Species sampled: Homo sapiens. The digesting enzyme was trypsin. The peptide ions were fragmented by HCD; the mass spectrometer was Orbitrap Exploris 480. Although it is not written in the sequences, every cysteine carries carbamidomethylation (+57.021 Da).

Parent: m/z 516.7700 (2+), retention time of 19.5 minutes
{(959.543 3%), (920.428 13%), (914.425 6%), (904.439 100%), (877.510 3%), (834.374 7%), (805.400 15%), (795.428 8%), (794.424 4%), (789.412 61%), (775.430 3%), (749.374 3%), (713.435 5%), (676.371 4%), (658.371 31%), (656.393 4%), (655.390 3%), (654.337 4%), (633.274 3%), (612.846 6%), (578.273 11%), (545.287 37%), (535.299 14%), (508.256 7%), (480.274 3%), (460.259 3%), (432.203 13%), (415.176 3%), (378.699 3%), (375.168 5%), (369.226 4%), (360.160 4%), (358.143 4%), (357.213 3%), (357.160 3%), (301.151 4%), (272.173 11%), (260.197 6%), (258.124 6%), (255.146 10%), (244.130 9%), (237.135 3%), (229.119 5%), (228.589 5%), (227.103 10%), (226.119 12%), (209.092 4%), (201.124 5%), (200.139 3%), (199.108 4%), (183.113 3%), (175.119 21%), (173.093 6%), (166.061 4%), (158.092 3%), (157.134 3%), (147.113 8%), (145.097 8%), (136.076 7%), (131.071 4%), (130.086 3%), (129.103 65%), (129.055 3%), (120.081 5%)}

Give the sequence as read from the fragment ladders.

At charge 2+, a precursor m/z of 516.7700 gives a neutral mass of 1031.525 Da.

Series: y; read from: C-terminus; start: water plus a proton (19.018):
y1 175.119: +156.101 = R
y2 272.173: +97.054 = P
y3 432.203: +160.030 = C(+57.02)
y4 545.287: +113.084 = L/I
y5 658.371: +113.084 = L/I
y6 789.412: +131.041 = M
y7 904.439: +115.027 = D
The gap from the last y ion to the whole peptide (MH+) is 128.09, which corresponds to K

b ladder from the N-terminus, baseline proton = 1.007:
b2 244.130: +243.123 = possibly D + K, or R + S
b3 375.168: +131.038 = M

The spectrum is assigned to KDMLLCPR, calculated mass 1031.526 Da. The steps do not tell L from I, so the letters chosen there are not shown by the ladders.

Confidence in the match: confident, 99%
Assigned peaks: 904.439 -> y7 | 789.412 -> y6 | 545.287 -> y4 | 658.371 -> y5 | 175.119 -> y1 | 432.203 -> y3 | 226.119 -> b2-H2O | 272.173 -> y2 | 227.103 -> b2-NH3 | 255.146 -> y2-NH3 | 244.130 -> b2 | 508.256 -> prec-NH3++ | 375.168 -> b3 | 358.143 -> b3-NH3 | 360.160 -> internal DML | 158.092 -> y1-NH3 | 415.176 -> y3-NH3 | 357.160 -> b3-H2O